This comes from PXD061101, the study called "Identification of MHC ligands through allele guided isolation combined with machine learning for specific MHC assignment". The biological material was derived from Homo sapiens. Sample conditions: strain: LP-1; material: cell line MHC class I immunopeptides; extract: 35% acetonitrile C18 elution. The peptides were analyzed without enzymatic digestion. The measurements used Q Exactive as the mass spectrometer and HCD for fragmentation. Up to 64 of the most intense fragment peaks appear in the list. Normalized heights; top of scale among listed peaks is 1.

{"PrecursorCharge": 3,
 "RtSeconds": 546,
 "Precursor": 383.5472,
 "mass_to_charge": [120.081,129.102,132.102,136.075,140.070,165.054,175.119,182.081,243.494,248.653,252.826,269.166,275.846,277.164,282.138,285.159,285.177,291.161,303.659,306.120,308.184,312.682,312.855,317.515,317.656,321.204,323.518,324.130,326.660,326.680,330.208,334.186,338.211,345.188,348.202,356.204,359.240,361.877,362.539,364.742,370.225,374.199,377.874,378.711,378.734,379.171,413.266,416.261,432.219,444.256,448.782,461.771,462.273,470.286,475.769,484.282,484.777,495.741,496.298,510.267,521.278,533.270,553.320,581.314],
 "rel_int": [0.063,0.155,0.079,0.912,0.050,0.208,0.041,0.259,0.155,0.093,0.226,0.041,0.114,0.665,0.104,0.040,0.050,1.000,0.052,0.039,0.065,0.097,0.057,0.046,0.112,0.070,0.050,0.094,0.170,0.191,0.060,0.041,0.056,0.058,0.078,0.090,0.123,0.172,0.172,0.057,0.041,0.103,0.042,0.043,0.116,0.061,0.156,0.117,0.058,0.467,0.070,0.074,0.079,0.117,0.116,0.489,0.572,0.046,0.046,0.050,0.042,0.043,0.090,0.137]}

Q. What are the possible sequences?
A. RFRKAPPNY [probable]

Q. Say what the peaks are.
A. 136.075 (immonium Y) | 484.282 (b8^2) | 182.081 (y1) | 378.734 (b6^2) | 475.769 (b8-NH3^2) | 321.204 (b5-H2O^2) | 120.081 (immonium F) | 330.208 (b5^2) | 345.188 (y6^2) | 377.874 (precursor-NH3^3) | 370.225 (b6-NH3^2)